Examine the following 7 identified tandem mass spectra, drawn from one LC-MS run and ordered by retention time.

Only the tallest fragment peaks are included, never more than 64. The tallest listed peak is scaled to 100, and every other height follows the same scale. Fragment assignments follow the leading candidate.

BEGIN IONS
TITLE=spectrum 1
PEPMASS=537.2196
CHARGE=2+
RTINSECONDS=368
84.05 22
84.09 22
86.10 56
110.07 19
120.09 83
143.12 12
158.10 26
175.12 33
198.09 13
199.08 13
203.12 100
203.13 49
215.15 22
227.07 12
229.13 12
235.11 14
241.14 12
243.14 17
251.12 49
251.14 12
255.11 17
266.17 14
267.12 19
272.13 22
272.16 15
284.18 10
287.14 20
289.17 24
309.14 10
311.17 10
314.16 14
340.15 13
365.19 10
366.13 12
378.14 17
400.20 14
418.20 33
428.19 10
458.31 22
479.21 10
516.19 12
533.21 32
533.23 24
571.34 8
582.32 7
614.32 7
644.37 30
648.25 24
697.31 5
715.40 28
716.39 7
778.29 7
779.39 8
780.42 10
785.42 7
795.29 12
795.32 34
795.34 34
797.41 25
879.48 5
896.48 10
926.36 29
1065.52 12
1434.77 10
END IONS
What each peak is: 251.12 a2, 795.32 y6, 175.12 y1, 418.20 y3, 926.36 y7, 533.23 y4, 648.25 y5, 289.17 y2, 272.13 y2-NH3, 267.12 y4 2+, 400.20 y3-H2O, 516.19 y4-NH3, 778.29 y6-NH3
Assignment: FMFDDENR (99%)
Modified residues: none
Precursor neutral mass: 1072.425 Da

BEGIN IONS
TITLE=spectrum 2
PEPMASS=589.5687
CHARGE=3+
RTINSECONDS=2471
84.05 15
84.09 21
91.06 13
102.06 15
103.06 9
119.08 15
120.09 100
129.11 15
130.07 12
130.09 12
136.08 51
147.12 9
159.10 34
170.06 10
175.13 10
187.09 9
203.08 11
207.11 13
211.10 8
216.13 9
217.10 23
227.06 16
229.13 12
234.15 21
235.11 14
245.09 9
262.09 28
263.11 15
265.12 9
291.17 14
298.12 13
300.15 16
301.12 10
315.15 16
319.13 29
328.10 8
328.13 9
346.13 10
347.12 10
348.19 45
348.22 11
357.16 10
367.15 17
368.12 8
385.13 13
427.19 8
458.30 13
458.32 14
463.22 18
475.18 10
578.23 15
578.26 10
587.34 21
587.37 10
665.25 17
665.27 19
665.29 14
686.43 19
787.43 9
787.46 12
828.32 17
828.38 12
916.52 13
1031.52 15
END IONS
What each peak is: 348.19 y4, 262.09 b2, 234.15 y2, 665.27 y7, 463.22 y5, 828.32 y8, 102.06 E immonium, 578.23 y6, 291.17 y3, 130.09 y1-NH3, 147.12 y1, 216.13 y2-H2O
Assignment: TC[Carbamidomethyl]WQSFEYSDDGGSK (99%)
Modified residues: carbamidomethylation on C2
Precursor neutral mass: 1765.684 Da

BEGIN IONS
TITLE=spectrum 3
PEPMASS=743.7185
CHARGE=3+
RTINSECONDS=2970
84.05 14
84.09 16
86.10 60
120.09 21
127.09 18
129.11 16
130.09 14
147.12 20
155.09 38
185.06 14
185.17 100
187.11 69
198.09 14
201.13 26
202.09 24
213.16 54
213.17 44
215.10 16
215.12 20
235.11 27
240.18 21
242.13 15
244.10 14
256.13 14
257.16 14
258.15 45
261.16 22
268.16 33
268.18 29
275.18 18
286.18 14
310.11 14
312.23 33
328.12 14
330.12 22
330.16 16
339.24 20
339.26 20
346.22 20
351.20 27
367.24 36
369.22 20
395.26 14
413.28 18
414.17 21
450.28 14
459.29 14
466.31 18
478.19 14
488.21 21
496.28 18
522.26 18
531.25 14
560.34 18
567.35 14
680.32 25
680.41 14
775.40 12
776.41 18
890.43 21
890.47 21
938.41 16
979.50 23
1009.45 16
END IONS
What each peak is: 185.17 a2, 213.16 b2, 258.15 y2-NH3, 367.24 int. PGLV, 268.16 int. PGL, 312.23 b3, 890.47 y8, 147.12 y1, 346.22 y3, 560.34 y5, 275.18 y2, 413.28 b4, 496.28 int. PGLVE, 567.35 b6, 256.13 int. TPG, 286.18 int. TLA, 130.09 y1-NH3, 257.16 y2-H2O, 395.26 b4-H2O, 459.29 y4, 680.41 b7, 775.40 y14 2+
Assignment: VIVTPGLVESNTESNETLAQK (99%)
Modified residues: none
Precursor neutral mass: 2228.134 Da

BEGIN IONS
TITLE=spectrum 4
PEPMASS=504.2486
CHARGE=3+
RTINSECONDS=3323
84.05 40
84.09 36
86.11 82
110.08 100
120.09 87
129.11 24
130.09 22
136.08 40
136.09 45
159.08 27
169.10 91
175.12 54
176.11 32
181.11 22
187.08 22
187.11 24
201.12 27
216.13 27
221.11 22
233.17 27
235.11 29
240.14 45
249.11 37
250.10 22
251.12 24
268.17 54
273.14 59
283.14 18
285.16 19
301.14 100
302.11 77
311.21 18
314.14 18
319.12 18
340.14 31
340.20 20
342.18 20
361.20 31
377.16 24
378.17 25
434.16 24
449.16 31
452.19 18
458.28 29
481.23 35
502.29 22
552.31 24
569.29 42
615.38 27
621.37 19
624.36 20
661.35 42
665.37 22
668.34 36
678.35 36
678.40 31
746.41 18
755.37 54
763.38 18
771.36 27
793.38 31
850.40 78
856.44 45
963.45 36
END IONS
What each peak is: 850.40 y8, 175.12 y1, 661.35 y6-NH3, 678.35 y6, 963.45 y9, 793.38 y7, 187.11 a2, 621.37 y5
Assignment: VDADFLGDGFGNKR (90%)
Modified residues: none
Precursor neutral mass: 1509.724 Da

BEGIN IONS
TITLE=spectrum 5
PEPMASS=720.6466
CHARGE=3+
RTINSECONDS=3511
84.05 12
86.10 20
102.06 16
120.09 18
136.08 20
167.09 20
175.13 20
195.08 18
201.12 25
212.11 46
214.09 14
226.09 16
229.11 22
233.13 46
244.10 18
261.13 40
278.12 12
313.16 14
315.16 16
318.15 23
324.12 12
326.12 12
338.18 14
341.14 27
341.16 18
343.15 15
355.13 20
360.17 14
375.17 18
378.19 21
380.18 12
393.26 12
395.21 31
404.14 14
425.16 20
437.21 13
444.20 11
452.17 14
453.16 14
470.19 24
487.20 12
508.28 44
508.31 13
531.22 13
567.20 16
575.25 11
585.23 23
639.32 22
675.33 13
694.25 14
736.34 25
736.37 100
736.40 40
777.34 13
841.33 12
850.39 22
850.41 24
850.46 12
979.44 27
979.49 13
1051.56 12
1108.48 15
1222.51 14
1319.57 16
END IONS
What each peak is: 736.37 y6, 233.13 a2, 508.28 y4, 261.13 b2, 395.21 y3, 979.44 y8, 341.14 int. EPN, 850.41 y7, 318.15 b3, 639.32 y5, 378.19 y3-NH3, 175.13 y1, 136.08 Y immonium, 375.17 b4, 1319.57 y11, 315.16 int. LGGS, 1108.48 y9, 694.25 b7-H2O, 338.18 y2, 1222.51 y10, 360.17 y6-NH3 2+, 531.22 b6-H2O, 841.33 b8, 444.20 b5-H2O
Assignment: M[Oxidation]LGGSSYEPNEENPMLGYR (99%)
Modified residues: oxidation on M1
Precursor neutral mass: 2158.918 Da

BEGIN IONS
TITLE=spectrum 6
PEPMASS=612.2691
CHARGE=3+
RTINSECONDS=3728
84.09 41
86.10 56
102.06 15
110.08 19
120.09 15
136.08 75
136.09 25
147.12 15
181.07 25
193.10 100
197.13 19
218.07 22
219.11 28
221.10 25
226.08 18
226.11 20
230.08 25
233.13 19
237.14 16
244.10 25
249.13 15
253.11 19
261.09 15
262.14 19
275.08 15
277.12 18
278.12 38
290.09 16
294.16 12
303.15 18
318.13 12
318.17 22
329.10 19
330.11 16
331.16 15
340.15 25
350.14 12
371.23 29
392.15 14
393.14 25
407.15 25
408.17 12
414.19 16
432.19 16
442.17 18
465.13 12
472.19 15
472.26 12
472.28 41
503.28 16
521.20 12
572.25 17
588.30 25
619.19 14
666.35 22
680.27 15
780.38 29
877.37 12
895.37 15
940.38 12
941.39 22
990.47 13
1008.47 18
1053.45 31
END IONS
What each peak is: 193.10 a2, 136.08 Y immonium, 371.23 y3-H2O, 780.38 y6, 221.10 b2, 393.14 int. DNY, 407.15 int. YNE, 666.35 y5, 1008.47 y8, 503.28 y4, 680.27 b6, 990.47 y8-H2O, 350.14 b3, 940.38 b8, 521.20 int. NYNE
Assignment: GYEC[Carbamidomethyl]GIM[Oxidation]LDNYNEIK (99%)
Modified residues: carbamidomethylation on C4 and oxidation on M7
Precursor neutral mass: 1833.785 Da

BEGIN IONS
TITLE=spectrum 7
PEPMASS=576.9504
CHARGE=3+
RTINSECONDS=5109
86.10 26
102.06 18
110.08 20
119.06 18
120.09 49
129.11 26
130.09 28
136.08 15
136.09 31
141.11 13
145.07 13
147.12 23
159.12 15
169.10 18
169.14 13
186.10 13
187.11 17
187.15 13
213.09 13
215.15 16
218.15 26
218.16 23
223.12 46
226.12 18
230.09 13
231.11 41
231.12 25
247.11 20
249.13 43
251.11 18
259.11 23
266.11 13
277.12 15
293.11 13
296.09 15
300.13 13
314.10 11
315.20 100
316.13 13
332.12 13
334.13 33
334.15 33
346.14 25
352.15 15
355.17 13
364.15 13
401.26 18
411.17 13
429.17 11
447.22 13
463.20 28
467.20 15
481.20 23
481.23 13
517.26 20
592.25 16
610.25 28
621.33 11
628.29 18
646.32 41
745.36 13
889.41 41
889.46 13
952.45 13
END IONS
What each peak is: 315.20 y3, 249.13 a2, 646.32 y6, 889.41 y9, 610.25 b5-H2O, 218.15 y2, 346.14 b3-H2O, 147.12 y1, 259.11 b2-H2O, 517.26 y5, 628.29 y6-H2O, 136.08 Y immonium, 277.12 b2, 352.15 int. SYT, 364.15 b3, 745.36 y7, 429.17 int. ESDP
Assignment: EFSYTIVGSVESDPAK (99%)
Modified residues: none
Precursor neutral mass: 1727.829 Da

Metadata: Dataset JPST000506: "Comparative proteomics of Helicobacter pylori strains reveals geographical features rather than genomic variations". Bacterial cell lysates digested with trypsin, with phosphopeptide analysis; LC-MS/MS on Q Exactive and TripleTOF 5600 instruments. Sample conditions: organism: Helicobacter pylori. Protease: trypsin.